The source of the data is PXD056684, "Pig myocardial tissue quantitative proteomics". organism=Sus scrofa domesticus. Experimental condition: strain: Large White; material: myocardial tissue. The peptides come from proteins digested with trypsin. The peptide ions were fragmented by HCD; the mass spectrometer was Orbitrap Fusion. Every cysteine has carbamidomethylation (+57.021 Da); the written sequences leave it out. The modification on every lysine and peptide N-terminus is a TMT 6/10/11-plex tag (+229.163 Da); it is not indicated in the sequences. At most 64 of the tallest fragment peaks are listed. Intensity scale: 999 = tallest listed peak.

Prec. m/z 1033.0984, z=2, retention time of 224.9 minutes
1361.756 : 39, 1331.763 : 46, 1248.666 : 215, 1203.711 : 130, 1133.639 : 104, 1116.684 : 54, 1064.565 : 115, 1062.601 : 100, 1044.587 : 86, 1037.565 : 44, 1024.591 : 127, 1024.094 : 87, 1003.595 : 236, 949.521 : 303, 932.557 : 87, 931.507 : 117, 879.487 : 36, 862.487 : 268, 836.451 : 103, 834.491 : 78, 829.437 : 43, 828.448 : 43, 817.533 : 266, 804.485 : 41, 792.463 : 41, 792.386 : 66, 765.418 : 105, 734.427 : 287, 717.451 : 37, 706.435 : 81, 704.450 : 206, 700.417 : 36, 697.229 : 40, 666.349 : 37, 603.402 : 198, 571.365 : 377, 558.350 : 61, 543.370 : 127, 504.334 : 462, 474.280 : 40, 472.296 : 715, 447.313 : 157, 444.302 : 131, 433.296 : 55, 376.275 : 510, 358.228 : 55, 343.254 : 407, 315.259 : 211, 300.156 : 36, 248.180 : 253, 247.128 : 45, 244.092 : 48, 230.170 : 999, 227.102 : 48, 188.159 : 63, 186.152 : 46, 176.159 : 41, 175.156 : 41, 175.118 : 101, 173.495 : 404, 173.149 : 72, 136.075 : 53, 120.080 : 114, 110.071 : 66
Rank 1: LEVYQSIADLTVGAK (secure)
Molecular formula: C88[13C]8H159N19[15N]2O28 | Calculated monoisotopic mass: 2064.1873 Da | Precursor mass error: -2.4 ppm | Explained intensity: 76% | Cleavages seen: 14 of 14 | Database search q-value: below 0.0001 | Residues the ladder does not order: none
Labelled peaks:
mz,ion
376.275,y_1+
447.313,y_2+
504.334,y_3+
603.402,y_4+
704.450,y_5+
817.533,y_6+
932.557,y_7+
1003.595,y_8+
1116.684,y_9+
1203.711,y_10+
1331.763,y_11+
343.254,b_1+
472.296,b_2+
571.365,b_3+
734.427,b_4+
862.487,b_5+
949.521,b_6+
1062.601,b_7+
1133.639,b_8+
1248.666,b_9+
1361.756,b_10+
931.507,b_6-H2O+
1044.587,b_7-H2O+
315.259,a_1+
444.302,a_2+
543.370,a_3+
706.435,a_4+
834.491,a_5+
1024.094,prec-H2O++
1024.591,prec-NH3++
300.156,internal IAD
136.075,immonium Y
230.170,cleaved tag